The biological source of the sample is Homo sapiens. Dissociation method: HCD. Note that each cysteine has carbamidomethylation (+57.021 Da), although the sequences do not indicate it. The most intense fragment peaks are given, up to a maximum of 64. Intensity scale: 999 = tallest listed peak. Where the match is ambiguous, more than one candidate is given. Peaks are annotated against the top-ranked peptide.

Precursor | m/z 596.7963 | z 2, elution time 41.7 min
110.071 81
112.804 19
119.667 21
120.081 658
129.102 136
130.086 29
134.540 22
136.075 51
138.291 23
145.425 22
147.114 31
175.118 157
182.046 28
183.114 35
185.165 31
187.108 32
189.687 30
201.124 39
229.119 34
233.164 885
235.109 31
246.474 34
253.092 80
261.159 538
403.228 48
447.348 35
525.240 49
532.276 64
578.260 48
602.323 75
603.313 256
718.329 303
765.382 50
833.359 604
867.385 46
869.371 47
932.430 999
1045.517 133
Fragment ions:
175.118	y1 +R
403.228	y3 +VE
532.276	y4 +E
603.313	y5 +A
718.329	y6 +D
833.359	y7 +D
932.430	y8 +V
1045.517	y9 +L
261.159	b2 +FL
233.164	a2
201.124	internal EV-CO
229.119	internal EV
120.081	immonium F
Sequence: FLVDDAEVER (99%)
Modified residues: none
Theoretical neutral mass: 1191.5772 Da
Error: +0.7 ppm
Share of listed intensity explained: 81%
Source protein: bMERB domain-containing protein 1 (BMERB1, Q96MC5)
Species: Homo sapiens
Neutral mass: 1191.578 Da
Order not shown by the fragments: V8-E9